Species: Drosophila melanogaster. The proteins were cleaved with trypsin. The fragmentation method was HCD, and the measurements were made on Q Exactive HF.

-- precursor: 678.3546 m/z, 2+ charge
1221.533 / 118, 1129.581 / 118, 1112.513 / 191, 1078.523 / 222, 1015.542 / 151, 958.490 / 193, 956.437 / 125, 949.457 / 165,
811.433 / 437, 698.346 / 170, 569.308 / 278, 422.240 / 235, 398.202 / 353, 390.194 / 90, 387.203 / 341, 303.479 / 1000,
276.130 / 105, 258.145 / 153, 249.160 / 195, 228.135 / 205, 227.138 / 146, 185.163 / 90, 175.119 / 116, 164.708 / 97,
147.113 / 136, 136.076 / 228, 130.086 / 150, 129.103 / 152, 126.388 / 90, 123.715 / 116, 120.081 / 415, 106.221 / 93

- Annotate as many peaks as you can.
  {"147.113": "y_1 +K", "422.240": "y_3 +FQ", "569.308": "y_4 +F", "698.346": "y_5 +E", "811.433": "y_6 +L", "958.490": "y_7 +F", "1129.581": "y_9 +NG", "227.138": "b_2 +(+42.01)-AL", "398.202": "b_4 +NG", "129.103": "y_1-H2O", "130.086": "y_1-NH3", "258.145": "y_2-NH3", "228.135": "int(LN)", "120.081": "immonium F"}

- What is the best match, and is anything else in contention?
  (+42.01)-ALNGFLEFFQK - 99%

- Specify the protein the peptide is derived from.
  MOB kinase activator-like 3 (Mob3, Q9VL13), residues 2 to 12.

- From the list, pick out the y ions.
  y1, y3, y4, y5, y6, y7 and y9.

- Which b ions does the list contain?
  b2 and b4.

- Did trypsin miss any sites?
  No site was missed.